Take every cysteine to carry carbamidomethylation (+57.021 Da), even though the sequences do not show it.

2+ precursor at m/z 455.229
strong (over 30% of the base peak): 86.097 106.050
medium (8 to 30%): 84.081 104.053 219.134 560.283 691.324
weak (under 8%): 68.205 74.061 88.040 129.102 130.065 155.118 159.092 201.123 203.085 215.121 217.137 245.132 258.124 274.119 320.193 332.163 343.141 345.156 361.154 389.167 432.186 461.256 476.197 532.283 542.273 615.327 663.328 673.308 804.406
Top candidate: KSSWAMLS
Probability correct: 90%
Elemental formula: C40H64N10O12S; Share of listed intensity explained: 91%; Bonds covered: 3 of 7; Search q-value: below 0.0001; Source protein: Large ribosomal subunit protein uL4m (LtaPh_1112600, A0A640KBE3); Protein positions: 451-458; Precursor neutral mass: 908.443 Da
Assignments:
106.05	y1
219.13	y2
560.28	b5
691.32	b6
804.41	b7
88.04	y1-H2O
201.12	y2-H2O
332.16	y3-H2O
542.27	b5-H2O
673.31	b6-H2O
663.33	a6
203.09	internal AM
217.14	internal ML-CO
245.13	internal ML
258.12	internal WA
274.12	internal SW
343.14	internal SSW-H2O
345.16	internal SWA
361.15	internal SSW
389.17	internal WAM
432.19	internal SSWA
476.20	internal SWAM
84.08	Imm-K-NH3
86.10	Imm-L/I
104.05	Imm-M
159.09	Imm-W

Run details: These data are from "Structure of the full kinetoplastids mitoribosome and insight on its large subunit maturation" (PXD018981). Organisms in this study: Leishmania tarentolae and Trypanosoma cruzi cruzi. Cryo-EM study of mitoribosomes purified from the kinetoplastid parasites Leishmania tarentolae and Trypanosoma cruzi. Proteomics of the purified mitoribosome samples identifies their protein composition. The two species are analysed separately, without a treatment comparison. Digestion protease: trypsin. What were the spectra measured on? Q Exactive.